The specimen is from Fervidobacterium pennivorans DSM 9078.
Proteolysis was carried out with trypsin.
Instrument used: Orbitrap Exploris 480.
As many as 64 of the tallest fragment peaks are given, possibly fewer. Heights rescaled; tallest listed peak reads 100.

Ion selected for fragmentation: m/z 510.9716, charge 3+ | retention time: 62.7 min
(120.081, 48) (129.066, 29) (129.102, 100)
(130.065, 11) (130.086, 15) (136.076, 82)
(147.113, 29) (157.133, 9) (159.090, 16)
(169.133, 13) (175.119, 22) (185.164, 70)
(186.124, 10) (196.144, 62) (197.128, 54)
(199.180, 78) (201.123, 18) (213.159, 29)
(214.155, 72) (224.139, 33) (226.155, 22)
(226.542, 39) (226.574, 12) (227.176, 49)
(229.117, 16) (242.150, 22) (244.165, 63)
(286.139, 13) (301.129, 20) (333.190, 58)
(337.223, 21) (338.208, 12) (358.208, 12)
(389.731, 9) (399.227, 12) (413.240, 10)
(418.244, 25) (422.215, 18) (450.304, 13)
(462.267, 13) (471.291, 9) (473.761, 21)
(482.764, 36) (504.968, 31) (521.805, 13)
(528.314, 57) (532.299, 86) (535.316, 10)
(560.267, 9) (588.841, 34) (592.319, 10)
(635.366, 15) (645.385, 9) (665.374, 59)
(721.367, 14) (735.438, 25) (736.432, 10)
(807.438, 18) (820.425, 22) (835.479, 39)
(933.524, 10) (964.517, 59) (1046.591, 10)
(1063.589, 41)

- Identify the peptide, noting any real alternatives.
  QIIIVEGIHGLNPK (very high, 99%)

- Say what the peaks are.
  129.102 y1-H2O, 130.086 y1-NH3, 147.113 y1, 185.164 int. IV-CO, 199.180 int. II-CO, 201.123 int. VE-CO, 213.159 int. IV, 214.155 a2, 224.139 b2-H2O, 226.155 y2-H2O, 227.176 int. II, 229.117 int. VE, 242.150 b2, 244.165 y2, 286.139 int. VEG, 333.190 y6²⁺, 337.223 b3-H2O, 338.208 b3-NH3, 358.208 y3, 389.731 y7²⁺, 399.227 int. IVEG, 418.244 y8²⁺, 422.215 int. HGLN, 450.304 b4-H2O, 471.291 y4, 473.761 y9-H2O²⁺, 482.764 y9²⁺, 504.968 prec-H2O³⁺, 521.805 b10-H2O²⁺, 528.314 y5, 532.299 y10²⁺, 588.841 y11²⁺, 635.366 b12-H2O²⁺, 645.385 y12²⁺, 665.374 y6, 735.438 b7-H2O, 835.479 y8, 964.517 y9, 1063.589 y10

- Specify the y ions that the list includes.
  y1, y2, y3, y4, y5, y6, y7, y8, y9, y10, y11 and y12.

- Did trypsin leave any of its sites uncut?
  There are none.

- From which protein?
  Uridine kinase (Ferpe_0373, H9UAH0), residues 396 to 409.

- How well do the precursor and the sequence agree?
  The calculated value is m/z 510.9716, and the resulting error is 0.0 ppm.